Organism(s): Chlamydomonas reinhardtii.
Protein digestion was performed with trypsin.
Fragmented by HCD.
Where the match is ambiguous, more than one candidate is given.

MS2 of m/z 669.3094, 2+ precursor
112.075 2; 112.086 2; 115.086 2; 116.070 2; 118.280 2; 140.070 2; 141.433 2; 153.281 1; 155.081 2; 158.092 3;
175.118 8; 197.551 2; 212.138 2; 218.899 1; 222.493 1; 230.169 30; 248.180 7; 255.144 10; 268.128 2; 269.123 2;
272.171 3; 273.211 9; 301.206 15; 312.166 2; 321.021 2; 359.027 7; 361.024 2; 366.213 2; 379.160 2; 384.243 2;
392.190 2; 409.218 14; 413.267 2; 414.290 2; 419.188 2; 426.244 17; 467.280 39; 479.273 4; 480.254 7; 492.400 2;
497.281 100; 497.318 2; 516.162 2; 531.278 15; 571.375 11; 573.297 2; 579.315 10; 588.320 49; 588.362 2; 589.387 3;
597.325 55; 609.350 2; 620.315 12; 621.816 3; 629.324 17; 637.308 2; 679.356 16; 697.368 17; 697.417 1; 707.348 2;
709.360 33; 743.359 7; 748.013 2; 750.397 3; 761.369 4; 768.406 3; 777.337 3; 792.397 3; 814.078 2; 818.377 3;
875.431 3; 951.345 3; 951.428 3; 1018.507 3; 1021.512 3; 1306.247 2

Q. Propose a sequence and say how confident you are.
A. [+229.1629]-AM[+15.9949]T[+79.9663]PDAPGPR
P(correct): 0.99
Other possibilities: n/a

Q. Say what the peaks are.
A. 497.281 [y5+], 709.360 [y7+], 230.169 [whole tag], 426.244 [y4+], 301.206 [b1+], 531.278 [b3-H3PO4+], 409.218 [y4-NH3+], 620.315 [precursor-H3PO4++], 255.144 [y2-NH3+], 273.211 [a1+], 175.118 [y1+], 480.254 [y5-NH3+], 743.359 [b5-H3PO4+], 272.171 [y2+], 158.092 [y1-NH3+], 777.337 [b5-CH4SO+], 792.397 [y8-H3PO4+], 637.308 [precursor-CH4SO++], 384.243 [b2-CH4SO+], 112.086 [immonium R-NH3], 155.081 [int. PG], 312.166 [y3-NH3+]

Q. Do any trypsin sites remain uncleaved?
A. No, none.

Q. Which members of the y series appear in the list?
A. y1, y2, y4, y5 and y7.

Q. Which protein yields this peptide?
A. TOG domain-containing protein (CHLRE_10g444400v5, A0A2K3DAQ4), residues 43 to 52.

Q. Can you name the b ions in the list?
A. b1.